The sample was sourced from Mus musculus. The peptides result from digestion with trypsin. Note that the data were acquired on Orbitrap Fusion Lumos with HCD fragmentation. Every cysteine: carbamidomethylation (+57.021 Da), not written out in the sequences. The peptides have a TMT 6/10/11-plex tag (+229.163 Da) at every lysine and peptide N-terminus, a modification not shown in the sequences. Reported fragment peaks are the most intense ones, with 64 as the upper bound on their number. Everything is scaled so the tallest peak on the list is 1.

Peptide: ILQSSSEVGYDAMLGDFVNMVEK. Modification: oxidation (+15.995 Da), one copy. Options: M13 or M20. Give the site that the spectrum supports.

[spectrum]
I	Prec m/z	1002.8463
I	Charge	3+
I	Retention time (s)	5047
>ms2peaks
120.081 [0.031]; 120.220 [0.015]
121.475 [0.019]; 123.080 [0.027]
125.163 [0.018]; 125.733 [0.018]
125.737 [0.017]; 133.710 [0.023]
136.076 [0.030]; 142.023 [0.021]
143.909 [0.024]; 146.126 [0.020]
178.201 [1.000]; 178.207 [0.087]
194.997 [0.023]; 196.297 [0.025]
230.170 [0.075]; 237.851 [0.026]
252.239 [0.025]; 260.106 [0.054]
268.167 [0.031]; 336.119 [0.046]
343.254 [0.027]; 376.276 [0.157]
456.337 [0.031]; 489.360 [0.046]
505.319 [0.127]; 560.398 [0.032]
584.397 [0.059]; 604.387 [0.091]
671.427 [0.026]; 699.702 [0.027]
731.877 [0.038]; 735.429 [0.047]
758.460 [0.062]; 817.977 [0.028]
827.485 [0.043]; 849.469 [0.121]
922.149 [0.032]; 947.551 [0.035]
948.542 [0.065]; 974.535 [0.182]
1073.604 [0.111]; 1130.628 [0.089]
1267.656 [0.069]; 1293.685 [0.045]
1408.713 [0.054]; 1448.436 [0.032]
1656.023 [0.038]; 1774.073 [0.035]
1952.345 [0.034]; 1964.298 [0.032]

y5 at 849.469, y6 at 948.542 and y9 at 1267.656 can be explained by M13 but not by M20. The site of modification is M13; the peptide is ILQSSSEVGYDAM[+15.9949]LGDFVNMVEK.

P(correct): 99%
Fragment annotation: 376.276 [y1], 505.319 [y2], 604.387 [y3], 735.429 [y4], 849.469 [y5], 948.542 [y6], 1267.656 [y9], 343.254 [b1], 456.337 [b2], 584.397 [b3], 671.427 [b4], 758.460 [b5], 974.535 [b7], 1073.604 [b8], 1130.628 [b9], 1293.685 [b10], 1408.713 [b11], 827.485 [b6-H2O], 336.119 [internal GYD], 120.081 [imm F], 136.076 [imm Y], 230.170 [intact tag]